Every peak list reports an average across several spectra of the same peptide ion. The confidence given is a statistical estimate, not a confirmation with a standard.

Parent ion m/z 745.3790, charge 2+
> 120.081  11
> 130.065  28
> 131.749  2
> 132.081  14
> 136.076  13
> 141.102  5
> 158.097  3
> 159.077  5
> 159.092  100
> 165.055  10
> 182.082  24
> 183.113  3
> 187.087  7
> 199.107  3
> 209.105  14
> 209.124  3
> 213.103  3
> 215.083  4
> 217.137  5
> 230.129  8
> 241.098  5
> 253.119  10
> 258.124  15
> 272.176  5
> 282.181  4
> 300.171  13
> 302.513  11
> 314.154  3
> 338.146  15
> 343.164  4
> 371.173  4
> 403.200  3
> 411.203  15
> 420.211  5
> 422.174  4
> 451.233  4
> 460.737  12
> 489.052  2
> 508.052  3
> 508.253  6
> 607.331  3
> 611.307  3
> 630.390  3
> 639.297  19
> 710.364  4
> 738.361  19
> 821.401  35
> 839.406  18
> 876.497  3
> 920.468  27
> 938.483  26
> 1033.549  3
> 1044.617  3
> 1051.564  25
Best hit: AHELGMVTVLWAY
Confidence: 99%
Modified residues: none; Monoisotopic mass: 1488.7435 Da; Intensity explained: 73%; Protein's organism: Escherichia coli
Assignments: imm. Y 136.076, imm. W 159.092, y1 182.082, b2 209.105, internal-WA-CO 230.129, y2 253.119, internal-WA 258.124, internal-LW-CO 272.176, internal-LW 300.171, b3 338.146, b8-H2O^2 411.203, b8^2 420.211, b4 451.233, b9-H2O^2 460.737, b5 508.253, a6 611.307, b6 639.297, a7 710.364, b7 738.361, b8-H2O 821.401, b8 839.406, b9-H2O 920.468, b9 938.483, b10-H2O 1033.549, b10 1051.564

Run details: Source species: Escherichia coli. Tandem mass spectra were obtained by HCD.